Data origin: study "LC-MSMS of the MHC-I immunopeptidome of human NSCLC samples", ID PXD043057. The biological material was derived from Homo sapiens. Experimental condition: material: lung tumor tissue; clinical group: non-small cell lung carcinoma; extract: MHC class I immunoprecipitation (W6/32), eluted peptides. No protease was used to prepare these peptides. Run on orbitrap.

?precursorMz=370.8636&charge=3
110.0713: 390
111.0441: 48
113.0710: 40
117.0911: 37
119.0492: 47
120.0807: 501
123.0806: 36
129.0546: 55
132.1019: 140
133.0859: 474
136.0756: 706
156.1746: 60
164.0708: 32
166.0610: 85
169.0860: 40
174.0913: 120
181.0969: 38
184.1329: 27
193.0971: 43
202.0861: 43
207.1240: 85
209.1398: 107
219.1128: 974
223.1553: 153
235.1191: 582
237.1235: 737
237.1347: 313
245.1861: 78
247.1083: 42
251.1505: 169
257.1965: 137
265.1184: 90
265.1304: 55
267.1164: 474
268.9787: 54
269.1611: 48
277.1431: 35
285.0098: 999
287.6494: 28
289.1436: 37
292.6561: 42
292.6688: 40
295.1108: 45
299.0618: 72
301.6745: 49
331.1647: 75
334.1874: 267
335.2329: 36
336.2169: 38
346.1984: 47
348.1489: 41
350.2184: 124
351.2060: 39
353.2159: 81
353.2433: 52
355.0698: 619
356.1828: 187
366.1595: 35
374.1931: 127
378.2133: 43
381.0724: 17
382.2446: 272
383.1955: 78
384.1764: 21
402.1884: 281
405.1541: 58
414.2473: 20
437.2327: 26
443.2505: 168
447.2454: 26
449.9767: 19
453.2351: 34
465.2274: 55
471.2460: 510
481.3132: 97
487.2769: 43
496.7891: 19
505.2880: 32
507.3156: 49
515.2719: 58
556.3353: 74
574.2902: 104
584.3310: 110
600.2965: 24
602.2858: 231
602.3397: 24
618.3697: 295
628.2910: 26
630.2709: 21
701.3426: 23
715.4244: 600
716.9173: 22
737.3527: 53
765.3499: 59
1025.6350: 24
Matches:
* TYMPHVHIL | almost certain
Molecular formula: C52H79N13O12S; Precursor error: -0.2 ppm; Intensity explained: 34%; Bonds covered: 7 of 8; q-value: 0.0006; Measured neutral mass: 1109.569 Da
Explained peaks: 237.1235 a2 | 136.0756 imm. Y | 715.4244 y6 | 471.2460 internal-PHVH | 110.0713 imm. H | 618.3697 y5 | 382.2446 y3 | 334.1874 internal-PHV | 132.1019 y1 | 374.1931 internal-HVH | 350.2184 internal-VHI | 584.3310 internal-PHVHI | 481.3132 y4 | 265.1184 b2 | 245.1861 y2 | 465.2274 internal-MPHV | 487.2769 internal-HVHI | 247.1083 b2-H2O | 366.1595 internal-MPH | 630.2709 b5